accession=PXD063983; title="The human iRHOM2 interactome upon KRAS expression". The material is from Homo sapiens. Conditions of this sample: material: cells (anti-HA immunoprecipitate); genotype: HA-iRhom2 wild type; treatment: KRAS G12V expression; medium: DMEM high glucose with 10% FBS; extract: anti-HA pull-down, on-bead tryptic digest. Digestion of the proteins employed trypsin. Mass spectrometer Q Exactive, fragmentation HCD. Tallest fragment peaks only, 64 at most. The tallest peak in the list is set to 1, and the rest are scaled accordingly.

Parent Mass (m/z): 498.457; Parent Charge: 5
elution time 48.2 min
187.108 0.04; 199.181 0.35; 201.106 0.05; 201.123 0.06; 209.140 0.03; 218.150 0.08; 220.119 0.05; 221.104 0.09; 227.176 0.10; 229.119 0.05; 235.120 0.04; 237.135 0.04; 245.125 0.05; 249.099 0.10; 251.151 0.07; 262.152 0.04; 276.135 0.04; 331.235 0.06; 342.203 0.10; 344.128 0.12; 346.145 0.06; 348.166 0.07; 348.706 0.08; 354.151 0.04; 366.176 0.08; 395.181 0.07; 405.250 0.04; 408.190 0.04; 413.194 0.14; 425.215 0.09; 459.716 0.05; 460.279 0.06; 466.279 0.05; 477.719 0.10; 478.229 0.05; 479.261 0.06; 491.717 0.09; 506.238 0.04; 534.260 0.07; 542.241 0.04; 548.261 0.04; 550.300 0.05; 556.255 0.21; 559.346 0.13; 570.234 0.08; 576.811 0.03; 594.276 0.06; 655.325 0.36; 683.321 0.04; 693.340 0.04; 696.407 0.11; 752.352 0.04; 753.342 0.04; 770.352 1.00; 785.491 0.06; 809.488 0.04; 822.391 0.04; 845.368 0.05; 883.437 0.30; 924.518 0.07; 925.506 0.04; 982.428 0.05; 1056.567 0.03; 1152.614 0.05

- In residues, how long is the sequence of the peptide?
  A total of 21 residues.

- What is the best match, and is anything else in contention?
  FQHPSTM[Oxidation]HILQPMDIHVELAK
Confidence: 0.99

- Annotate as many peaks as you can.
  201.123	y(2)-NH3
218.150	y(2)
276.135	b(2)
331.235	y(3)
344.128	internal-PMD
348.706	y(6)++
366.176	internal-DIH
395.181	b(3)-H2O
405.250	y(7)++
413.194	b(3)
460.279	y(4)
479.261	internal-IHVE
491.717	b(8)++
548.261	b(9)++
559.346	y(5)
570.234	internal-PSTM[Oxidation]H
576.811	y(10)++
594.276	internal-PMDIH
683.321	internal-PSTM[Oxidation]HI
693.340	internal-PMDIHV
696.407	y(6)
809.488	y(7)
845.368	b(7)
924.518	y(8)
982.428	b(8)
1152.614	y(10)
Apparently also in the isolation window: ILDVMYSR (2+), giving b(2) 227.176, y(2) 262.152, b(3) 342.203, y(3) 425.215, y(4) 556.255, y(5) 655.325, y(6) 770.352, y(7) 883.437